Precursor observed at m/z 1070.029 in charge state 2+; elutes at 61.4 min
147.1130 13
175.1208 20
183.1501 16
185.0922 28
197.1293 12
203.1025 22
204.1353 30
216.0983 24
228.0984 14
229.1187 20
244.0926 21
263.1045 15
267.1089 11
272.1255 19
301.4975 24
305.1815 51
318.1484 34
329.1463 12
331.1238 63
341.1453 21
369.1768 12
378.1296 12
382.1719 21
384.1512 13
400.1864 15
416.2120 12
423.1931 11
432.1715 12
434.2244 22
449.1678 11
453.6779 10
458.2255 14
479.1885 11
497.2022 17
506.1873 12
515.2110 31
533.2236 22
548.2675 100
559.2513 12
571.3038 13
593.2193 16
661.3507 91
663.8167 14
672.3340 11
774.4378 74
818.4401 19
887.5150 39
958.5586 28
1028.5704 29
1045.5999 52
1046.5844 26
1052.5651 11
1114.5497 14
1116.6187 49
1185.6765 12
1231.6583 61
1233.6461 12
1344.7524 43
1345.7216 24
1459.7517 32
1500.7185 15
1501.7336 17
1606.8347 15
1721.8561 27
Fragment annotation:
  147.1130 y1+ +K
  204.1353 y2+ +G
  305.1815 y3+ +T
  434.2244 y4+ +E
  548.2675 y5+ +N
  661.3507 y6+ +L
  774.4378 y7+ +L
  887.5150 y8+ +L
  958.5586 y9+ +A
  1045.5999 y10+ +S
  1116.6187 y11+ +A
  1231.6583 y12+ +D
  1344.7524 y13+ +L
  1459.7517 y14+ +D
  1606.8347 y15+ +F
  1721.8561 y16+ +D
  203.1025 b2+ +TT
  533.2236 b6+
  416.2120 y4-H2O+
  1028.5704 y10-NH3+
  185.0922 b2-H2O+
  272.1255 b3-H2O+
  329.1463 b4-H2O+
  400.1864 b5-H2O+
  515.2110 b6-H2O+
  216.0983 SGA internal
  229.1187 DL internal
  244.0926 NE internal
  263.1045 DF internal
  331.1238 SGAD internal
  378.1296 DFD internal
  449.1678 ADFD internal
  458.2255 LNET internal
Interpretation: TTSGADFDLDASALLLNETGK
How sure: 99%
Mods: none
Explained intensity: 69%
Backbone bonds with an ion: 17 of 20
Measured neutral mass: 2138.043 Da
Residues the ladder does not order: S3-A5

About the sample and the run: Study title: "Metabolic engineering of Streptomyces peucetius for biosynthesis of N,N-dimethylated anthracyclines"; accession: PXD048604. The sample analysed here came from Streptomyces peucetius subsp. caesius. The sample was digested using trypsin. Instrument and fragmentation method: Q Exactive HF, HCD.